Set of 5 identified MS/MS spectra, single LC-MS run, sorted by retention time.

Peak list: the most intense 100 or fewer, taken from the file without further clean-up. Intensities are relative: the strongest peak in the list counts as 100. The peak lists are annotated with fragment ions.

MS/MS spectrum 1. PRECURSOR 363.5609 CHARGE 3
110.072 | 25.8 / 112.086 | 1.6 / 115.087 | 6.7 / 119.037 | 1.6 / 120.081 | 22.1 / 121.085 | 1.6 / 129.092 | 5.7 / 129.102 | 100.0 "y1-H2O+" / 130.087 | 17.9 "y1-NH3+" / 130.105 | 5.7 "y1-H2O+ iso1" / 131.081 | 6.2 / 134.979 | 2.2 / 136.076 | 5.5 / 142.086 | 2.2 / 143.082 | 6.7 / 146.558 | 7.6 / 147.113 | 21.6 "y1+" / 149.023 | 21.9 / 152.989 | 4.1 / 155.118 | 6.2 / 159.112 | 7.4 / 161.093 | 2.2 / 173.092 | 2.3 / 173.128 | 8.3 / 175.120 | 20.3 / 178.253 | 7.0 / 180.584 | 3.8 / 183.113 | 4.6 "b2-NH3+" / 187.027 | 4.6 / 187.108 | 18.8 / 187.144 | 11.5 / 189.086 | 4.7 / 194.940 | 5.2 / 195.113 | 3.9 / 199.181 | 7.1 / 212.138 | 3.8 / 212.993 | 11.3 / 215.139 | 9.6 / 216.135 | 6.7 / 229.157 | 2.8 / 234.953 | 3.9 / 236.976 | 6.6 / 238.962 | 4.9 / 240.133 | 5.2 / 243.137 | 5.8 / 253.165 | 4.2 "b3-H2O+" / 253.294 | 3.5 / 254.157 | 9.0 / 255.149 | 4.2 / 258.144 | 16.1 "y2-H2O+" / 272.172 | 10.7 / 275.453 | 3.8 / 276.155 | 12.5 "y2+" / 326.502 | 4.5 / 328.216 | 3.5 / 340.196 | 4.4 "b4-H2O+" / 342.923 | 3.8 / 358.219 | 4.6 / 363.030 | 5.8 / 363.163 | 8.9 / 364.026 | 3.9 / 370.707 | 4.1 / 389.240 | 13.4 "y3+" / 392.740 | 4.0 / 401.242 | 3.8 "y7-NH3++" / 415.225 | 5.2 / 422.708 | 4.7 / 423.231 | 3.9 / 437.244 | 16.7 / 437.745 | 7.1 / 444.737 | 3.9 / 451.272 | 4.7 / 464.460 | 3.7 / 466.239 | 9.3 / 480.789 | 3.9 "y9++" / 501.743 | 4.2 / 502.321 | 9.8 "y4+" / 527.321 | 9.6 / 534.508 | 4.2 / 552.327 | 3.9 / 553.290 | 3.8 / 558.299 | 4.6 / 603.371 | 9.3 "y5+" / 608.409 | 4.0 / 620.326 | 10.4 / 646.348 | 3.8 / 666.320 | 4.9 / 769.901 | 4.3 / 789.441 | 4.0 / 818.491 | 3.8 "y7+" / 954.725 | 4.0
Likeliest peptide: KAASKTLLEK (confident)
Explained intensity: 32% | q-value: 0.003 | Protein's organism: Homo sapiens

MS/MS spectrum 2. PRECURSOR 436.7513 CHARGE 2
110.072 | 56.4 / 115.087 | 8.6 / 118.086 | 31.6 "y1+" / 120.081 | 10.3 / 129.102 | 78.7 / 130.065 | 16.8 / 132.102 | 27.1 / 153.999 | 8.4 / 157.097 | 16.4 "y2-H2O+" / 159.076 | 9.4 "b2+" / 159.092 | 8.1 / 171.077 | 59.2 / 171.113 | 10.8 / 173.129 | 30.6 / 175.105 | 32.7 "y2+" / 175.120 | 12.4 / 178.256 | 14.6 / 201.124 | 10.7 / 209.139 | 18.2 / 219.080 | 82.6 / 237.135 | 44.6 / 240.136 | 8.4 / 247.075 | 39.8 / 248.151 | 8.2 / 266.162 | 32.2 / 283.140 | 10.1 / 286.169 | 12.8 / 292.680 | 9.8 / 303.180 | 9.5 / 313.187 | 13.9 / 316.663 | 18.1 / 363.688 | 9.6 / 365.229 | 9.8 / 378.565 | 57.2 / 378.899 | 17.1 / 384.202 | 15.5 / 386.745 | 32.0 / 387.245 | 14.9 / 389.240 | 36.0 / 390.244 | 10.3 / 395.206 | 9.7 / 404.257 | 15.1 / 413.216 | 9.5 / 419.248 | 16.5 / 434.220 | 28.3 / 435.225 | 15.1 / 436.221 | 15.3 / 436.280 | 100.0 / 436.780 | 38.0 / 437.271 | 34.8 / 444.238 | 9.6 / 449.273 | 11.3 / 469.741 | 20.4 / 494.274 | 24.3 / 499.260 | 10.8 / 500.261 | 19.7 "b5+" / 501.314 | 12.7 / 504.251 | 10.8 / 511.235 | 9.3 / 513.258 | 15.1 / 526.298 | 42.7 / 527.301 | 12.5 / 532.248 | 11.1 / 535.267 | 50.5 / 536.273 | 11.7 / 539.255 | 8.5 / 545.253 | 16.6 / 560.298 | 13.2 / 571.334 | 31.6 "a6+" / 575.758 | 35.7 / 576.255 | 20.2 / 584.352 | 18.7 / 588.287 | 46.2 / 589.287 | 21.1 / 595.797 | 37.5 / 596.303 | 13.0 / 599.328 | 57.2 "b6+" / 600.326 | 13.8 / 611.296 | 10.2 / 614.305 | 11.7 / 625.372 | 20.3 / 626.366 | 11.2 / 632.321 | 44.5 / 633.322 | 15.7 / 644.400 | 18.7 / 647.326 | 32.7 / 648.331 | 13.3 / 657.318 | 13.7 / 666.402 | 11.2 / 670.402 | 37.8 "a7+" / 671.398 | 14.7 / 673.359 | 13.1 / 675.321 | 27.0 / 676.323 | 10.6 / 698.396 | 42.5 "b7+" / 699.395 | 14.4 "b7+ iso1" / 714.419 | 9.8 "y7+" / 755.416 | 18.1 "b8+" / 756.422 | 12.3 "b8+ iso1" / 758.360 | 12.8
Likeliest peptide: SANRAVVGV (probable)
Explained intensity: 15% | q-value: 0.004 | Protein's organism: Homo sapiens

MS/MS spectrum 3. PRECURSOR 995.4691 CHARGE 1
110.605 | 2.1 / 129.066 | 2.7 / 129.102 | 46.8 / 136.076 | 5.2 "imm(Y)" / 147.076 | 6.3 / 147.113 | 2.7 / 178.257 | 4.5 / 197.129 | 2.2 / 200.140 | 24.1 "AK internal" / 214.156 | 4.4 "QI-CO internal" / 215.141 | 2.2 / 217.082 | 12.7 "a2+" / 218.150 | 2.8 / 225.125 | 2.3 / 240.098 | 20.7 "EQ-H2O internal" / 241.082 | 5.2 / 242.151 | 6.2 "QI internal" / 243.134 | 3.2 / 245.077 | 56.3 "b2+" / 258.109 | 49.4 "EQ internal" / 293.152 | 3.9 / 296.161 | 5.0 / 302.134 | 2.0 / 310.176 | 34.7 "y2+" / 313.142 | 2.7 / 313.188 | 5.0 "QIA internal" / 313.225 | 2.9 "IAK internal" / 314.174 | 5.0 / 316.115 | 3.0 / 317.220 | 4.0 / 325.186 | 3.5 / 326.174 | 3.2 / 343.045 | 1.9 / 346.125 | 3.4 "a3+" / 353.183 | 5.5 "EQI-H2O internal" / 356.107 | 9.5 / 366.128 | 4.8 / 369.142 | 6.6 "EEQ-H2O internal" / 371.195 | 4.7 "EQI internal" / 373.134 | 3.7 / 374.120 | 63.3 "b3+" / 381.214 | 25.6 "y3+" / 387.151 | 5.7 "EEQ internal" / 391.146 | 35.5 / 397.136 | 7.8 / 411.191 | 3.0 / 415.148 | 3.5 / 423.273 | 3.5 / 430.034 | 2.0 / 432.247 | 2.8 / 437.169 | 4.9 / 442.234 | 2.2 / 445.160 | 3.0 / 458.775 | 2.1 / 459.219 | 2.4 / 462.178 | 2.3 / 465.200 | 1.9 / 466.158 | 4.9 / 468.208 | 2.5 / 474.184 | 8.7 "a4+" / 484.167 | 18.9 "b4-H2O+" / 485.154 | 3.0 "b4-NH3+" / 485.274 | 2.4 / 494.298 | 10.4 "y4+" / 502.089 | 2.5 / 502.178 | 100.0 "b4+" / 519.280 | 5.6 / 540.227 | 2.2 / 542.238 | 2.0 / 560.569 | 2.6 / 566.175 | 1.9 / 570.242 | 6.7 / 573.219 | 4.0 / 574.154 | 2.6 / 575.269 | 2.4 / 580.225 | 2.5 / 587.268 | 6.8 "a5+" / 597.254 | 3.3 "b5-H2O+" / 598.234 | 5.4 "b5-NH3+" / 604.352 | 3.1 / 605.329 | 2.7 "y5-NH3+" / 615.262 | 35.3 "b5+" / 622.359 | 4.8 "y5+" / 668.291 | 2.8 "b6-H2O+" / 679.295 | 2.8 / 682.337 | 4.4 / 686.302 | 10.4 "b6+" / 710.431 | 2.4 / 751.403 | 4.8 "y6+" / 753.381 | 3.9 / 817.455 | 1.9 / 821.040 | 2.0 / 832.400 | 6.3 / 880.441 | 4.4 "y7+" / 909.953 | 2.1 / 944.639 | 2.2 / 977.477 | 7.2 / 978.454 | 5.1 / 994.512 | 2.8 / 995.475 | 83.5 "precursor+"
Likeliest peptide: DEEQIAKY (confident)
Explained intensity: 68% | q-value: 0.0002 | Protein's organism: Homo sapiens
Probable second peptide in the scan: EIAYSDVAK, 1+, precursor 995.50. Ions: 147.11 -> y1+ | 218.15 -> y2+ | 243.13 -> b2+ | 314.17 -> b3+ | 317.22 -> y3+ | 432.25 -> y4+ | 519.28 -> y5+ | 679.30 -> b6+ | 682.34 -> y6+ | 753.38 -> y7+

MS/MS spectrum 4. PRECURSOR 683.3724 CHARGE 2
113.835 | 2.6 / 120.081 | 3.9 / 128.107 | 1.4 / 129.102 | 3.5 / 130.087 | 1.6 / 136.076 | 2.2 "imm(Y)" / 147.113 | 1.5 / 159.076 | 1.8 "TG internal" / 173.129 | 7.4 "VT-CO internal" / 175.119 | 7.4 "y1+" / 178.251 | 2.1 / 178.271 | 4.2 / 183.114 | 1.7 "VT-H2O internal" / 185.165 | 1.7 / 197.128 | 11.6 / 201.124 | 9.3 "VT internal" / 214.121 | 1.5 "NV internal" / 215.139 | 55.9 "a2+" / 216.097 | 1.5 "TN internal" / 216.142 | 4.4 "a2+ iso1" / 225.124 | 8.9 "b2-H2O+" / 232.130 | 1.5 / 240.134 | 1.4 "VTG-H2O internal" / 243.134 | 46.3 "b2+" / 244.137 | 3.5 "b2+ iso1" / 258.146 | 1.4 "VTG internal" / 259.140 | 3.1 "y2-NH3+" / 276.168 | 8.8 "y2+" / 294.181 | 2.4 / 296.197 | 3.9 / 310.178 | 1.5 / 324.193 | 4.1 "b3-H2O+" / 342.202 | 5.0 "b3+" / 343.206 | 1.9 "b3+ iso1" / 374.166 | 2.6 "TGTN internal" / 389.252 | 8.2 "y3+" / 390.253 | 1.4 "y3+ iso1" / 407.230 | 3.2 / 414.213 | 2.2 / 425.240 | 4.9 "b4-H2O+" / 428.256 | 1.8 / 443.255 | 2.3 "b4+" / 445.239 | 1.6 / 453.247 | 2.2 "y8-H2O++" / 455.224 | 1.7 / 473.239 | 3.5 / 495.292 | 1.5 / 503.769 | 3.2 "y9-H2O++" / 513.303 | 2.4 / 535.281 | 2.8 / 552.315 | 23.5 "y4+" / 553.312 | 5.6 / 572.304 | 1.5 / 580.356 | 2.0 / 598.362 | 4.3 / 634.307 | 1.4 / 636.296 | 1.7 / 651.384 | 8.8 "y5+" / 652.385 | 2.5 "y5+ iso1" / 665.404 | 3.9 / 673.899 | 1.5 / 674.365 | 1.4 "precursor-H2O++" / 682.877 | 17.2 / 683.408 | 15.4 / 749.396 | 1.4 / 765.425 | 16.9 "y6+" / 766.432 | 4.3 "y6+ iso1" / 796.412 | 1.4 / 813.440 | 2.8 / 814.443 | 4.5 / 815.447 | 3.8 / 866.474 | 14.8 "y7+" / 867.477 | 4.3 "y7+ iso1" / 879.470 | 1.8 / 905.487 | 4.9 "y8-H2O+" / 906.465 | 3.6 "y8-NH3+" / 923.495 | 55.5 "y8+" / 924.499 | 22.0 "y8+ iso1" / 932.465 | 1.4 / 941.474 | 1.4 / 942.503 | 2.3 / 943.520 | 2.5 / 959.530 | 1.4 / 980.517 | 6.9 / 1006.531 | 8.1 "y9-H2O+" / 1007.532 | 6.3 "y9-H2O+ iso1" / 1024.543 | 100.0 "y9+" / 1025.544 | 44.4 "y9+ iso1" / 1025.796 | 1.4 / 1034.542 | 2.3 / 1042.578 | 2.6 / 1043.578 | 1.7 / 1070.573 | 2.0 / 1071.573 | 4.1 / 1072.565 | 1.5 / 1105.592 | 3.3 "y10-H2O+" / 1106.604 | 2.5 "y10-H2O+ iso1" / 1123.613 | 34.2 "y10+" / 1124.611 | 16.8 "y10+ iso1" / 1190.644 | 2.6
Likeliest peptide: ELVTGTNVYITR (confident)
Explained intensity: 78% | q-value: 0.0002 | Protein's organism: Homo sapiens

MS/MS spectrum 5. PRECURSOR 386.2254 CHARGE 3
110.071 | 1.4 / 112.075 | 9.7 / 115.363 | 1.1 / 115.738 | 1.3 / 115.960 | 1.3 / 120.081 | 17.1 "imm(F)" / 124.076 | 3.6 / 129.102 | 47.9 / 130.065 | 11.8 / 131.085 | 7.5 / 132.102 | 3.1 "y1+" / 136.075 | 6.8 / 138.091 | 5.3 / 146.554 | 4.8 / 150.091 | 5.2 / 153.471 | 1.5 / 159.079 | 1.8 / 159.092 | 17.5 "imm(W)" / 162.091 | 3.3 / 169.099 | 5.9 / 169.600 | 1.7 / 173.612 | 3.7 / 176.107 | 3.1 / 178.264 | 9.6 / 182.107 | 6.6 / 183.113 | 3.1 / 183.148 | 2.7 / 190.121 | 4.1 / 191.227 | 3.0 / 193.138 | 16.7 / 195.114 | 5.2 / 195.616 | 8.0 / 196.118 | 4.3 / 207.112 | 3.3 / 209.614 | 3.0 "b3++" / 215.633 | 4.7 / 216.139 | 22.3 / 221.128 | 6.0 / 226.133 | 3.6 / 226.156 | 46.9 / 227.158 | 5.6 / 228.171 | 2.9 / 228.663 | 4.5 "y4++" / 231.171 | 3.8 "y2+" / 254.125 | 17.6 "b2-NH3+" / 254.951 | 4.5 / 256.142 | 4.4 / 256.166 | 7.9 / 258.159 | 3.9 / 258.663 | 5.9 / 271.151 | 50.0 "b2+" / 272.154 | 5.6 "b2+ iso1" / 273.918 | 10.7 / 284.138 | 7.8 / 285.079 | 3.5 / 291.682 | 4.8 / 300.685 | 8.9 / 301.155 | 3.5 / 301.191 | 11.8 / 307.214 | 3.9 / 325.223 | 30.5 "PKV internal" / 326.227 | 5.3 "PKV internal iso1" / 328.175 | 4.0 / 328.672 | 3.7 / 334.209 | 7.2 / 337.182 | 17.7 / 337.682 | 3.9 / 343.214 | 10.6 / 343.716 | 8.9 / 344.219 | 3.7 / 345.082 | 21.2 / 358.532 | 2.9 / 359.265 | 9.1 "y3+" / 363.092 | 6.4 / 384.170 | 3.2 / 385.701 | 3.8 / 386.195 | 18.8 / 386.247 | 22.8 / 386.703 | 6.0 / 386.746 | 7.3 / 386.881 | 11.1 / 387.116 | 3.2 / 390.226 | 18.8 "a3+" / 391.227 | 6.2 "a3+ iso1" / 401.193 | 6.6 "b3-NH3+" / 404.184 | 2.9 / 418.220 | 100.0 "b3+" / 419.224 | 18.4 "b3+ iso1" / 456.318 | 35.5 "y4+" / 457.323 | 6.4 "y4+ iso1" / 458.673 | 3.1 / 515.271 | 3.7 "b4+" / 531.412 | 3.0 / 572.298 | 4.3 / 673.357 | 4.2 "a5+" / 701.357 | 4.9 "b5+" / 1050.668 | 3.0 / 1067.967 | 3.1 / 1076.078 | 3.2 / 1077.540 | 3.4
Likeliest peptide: NRFPWPKVL (confident)
Explained intensity: 40% | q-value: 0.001 | Protein's organism: Homo sapiens

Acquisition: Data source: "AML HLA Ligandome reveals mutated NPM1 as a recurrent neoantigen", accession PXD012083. The biological source of the sample is Homo sapiens. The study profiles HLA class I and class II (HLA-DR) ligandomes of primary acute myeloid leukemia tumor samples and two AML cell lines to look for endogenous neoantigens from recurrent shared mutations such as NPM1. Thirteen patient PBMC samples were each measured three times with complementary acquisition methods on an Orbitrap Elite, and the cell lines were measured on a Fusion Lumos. Sample details: clinical group: acute myeloid leukemia; extract: HLA-bound peptides (immunoprecipitation). Protease treatment was omitted before the peptides were measured. Fragmentation | HCD.